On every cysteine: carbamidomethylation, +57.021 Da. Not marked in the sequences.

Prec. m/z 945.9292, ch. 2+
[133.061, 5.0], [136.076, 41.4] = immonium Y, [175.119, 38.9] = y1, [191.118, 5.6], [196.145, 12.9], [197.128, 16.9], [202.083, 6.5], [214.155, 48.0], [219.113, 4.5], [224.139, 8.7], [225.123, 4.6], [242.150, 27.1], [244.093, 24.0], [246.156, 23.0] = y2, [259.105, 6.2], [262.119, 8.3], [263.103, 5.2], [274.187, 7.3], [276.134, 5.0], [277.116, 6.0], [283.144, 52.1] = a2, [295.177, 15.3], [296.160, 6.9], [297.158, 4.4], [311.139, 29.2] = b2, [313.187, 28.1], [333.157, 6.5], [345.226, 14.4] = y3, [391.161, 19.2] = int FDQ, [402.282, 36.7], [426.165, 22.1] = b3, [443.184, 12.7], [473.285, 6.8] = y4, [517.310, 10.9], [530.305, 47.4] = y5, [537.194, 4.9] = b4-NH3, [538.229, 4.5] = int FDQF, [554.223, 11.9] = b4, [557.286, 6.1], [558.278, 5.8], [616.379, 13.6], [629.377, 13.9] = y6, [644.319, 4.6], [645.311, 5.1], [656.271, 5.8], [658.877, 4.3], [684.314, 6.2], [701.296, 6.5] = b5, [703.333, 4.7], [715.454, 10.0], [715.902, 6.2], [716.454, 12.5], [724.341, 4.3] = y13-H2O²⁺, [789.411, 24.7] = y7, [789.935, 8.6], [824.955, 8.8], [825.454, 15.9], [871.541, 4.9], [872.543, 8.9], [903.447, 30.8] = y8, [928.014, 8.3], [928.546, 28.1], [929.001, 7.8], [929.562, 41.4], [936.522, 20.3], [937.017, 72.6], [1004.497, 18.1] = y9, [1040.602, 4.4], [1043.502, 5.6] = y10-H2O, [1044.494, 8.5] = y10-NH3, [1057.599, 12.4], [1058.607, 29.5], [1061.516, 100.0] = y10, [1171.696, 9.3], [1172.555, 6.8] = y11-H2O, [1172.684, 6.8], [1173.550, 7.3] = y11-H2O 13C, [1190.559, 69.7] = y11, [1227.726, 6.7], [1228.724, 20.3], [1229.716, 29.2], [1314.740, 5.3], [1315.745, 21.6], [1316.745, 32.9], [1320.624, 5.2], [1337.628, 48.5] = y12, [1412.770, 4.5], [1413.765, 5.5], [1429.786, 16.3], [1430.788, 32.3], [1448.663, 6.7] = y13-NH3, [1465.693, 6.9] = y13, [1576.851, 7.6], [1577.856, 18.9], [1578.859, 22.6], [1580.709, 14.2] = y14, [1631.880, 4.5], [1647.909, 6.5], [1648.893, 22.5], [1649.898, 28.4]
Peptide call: YFDQFEGTNCVGQVAR, probability 99%
Elemental formula: C82H119N23O27S
Calculated monoisotopic mass: 1889.8366 Da
Error: +3.8 ppm
Bond coverage: 14 of 15
Organism: Frankia alni
Observed mass: 1889.844 Da
Probably mixed in: QIAFNSGLEGGVVVDKVR/2 at m/z 944.52, with 242.150 b2 | 274.187 y2 | 313.187 b3 | 402.282 y3 | 517.310 y4 | 616.379 y5 | 871.541 y8 | 1057.599 y10 | 1314.740 y13

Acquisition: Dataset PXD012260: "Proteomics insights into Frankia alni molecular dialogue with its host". The analysed material came from Frankia alni ACN14a. Experimental condition: strain: ACN14a. Peptides were generated by digestion with trypsin. Measurements were performed with Q Exactive as the instrument.